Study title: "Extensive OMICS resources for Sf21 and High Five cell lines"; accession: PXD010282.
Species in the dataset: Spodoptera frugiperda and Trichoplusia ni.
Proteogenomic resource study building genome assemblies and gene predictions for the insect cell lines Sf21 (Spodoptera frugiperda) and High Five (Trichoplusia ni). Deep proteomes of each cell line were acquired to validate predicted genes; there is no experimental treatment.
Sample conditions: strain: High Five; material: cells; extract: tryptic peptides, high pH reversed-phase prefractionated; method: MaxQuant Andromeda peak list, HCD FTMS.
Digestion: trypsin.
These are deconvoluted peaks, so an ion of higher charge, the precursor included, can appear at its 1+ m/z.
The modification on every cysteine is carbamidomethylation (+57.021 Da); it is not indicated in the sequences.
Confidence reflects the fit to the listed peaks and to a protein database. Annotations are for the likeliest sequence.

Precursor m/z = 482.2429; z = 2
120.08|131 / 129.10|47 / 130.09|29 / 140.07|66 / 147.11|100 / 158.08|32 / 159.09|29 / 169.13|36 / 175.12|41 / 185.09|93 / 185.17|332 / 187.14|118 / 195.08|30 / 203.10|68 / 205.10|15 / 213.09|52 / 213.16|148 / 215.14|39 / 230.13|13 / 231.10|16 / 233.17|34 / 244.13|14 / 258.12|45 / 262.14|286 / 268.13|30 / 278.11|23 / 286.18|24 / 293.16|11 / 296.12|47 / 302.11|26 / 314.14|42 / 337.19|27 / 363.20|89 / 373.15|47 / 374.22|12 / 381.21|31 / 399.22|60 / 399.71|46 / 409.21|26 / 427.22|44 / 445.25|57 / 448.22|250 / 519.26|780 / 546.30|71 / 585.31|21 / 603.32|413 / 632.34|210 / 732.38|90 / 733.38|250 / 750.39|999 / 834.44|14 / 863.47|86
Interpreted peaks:
y1-H2O+	129.10
y1-NH3+	130.09
y1+	147.11
Imm-W	159.09
a2+	203.10
b2-H2O+	213.09
b2+	231.10
y2-H2O+	244.13
y2+	262.14
int TIA	286.18
b3-H2O+	314.14
int AWD	373.15
y7-NH3++	409.21
b4-H2O+	427.22
y3+	448.22
y4+	519.26
y5+	632.34
y6+	733.38
y7+	834.44
Call: ETTIAWDK
Assignment confidence: 0.99
Mods: none
Calculated mass: 962.4709 Da
Explained intensity: 41%
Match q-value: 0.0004
Precursor neutral mass: 962.471 Da
Order not fixed by the main ion series: none